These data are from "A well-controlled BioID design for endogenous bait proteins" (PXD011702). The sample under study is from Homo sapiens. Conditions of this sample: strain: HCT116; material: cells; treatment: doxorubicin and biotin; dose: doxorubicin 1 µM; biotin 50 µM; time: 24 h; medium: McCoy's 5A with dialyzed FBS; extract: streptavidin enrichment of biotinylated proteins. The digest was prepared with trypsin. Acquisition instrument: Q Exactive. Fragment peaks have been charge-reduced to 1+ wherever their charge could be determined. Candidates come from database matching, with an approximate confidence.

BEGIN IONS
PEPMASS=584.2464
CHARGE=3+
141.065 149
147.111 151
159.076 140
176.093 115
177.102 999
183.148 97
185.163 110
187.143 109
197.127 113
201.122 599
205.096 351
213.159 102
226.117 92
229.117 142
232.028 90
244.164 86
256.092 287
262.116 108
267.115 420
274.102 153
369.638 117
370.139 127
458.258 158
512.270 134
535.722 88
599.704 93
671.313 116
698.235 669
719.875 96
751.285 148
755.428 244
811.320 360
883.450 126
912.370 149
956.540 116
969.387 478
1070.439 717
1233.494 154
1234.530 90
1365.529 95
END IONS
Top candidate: GTDIMYTGTLDC(cys)WR
Certainty: 0.85
PTMs: cysteinylation on C12 | Monoisotopic mass: 1749.7161 Da | Precursor error: +0.7 ppm | Bonds covered: 8 of 13 | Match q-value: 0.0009 | Species: Homo sapiens | Measured neutral mass: 1749.717 Da | Order not shown by the fragments: G1-T2, I4-M5, D11-R14
Ion assignments:
141.065,b2-H2O+
159.076,b2+
256.092,b3-H2O+
274.102,b3+
535.722,y8++
698.235,y4+
811.320,y5+
912.370,y6+
969.387,y7+
1070.439,y8+
1233.494,y9+